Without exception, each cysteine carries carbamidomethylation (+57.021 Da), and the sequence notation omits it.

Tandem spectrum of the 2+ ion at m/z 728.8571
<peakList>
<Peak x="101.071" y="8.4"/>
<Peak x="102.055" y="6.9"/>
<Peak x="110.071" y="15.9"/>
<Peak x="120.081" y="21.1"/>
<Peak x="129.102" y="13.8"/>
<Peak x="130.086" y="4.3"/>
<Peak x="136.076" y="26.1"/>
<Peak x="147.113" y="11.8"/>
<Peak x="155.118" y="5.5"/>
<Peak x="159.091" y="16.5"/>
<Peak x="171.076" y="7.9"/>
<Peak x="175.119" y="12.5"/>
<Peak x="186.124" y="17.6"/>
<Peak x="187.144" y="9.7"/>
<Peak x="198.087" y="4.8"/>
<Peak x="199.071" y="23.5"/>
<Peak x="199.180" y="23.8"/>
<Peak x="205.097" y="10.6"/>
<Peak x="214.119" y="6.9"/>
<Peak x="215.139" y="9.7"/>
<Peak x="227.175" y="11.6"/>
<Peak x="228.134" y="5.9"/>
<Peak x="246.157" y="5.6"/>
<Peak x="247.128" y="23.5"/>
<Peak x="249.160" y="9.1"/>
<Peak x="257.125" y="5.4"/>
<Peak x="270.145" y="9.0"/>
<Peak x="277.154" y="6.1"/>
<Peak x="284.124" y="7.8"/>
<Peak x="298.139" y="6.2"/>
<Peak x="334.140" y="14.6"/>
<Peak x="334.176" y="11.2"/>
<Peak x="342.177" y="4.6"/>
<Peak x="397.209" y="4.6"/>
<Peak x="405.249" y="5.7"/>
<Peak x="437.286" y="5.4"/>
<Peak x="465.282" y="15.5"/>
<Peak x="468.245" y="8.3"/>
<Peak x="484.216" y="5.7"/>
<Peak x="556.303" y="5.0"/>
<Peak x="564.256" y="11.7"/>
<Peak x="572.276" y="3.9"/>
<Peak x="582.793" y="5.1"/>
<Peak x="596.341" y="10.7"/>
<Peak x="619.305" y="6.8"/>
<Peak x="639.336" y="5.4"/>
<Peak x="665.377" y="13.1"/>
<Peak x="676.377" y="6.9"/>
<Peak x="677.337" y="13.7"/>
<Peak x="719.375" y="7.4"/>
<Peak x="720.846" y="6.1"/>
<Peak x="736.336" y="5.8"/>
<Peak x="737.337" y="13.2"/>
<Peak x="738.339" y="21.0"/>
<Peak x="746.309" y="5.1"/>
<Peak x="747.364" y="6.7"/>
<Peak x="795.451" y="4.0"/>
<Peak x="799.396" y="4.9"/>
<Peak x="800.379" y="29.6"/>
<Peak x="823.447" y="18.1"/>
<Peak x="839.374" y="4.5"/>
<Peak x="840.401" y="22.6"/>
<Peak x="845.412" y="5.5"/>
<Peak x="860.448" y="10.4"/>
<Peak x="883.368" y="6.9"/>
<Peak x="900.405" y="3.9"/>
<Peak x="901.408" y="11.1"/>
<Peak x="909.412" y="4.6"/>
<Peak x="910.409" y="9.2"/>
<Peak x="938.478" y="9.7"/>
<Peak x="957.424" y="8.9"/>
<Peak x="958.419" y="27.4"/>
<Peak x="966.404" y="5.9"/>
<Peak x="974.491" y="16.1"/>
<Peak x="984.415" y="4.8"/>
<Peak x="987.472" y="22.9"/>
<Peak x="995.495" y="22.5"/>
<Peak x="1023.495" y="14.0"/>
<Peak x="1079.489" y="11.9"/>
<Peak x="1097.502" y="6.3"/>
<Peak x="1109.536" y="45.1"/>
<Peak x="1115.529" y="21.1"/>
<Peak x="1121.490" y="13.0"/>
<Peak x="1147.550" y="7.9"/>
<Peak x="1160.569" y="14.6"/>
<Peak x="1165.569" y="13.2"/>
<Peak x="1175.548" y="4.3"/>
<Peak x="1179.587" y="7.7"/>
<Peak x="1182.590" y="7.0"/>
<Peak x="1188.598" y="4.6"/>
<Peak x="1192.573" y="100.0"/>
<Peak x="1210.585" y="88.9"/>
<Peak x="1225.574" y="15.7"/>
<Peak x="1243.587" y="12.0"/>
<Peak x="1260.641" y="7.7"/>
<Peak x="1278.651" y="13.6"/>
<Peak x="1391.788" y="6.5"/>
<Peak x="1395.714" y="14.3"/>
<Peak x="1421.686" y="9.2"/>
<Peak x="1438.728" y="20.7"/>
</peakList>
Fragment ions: 101.07 (immonium Q) | 120.08 (immonium F) | 136.08 (immonium Y) | 175.12 (y_1) | 186.12 (a_2) | 214.12 (b_2) | 246.16 (y_2) | 342.18 (b_3) | 564.26 (y_5) | 677.34 (y_6) | 840.40 (y_7) | 987.47 (y_8) | 1115.53 (y_9) | 1225.57 (y_10-H2O) | 1243.59 (y_10)
Candidates, best first:
  NVQQFYISCAAR [0.99]
PTMs: only the fixed ones | Molecular formula: C63H97N19O19S | Monoisotopic mass: 1455.6929 Da | Intensity explained: 17% | Cleavages seen: 8 of 11 | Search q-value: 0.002 | Residues whose order the peaks leave open: N1-V2, S8-A10

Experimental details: organism=Nicotiana benthamiana. Conditions of this sample: material: leaf nuclear fractions and isolated Cajal bodies; extract: fluorescence-activated sorted nuclei and particles, crosslink reversed; method: label-free, Orbitrap Exploris 480, top20 HCD; pooled peak list. enzyme=trypsin. Note that fragments of known charge are reported as if singly charged.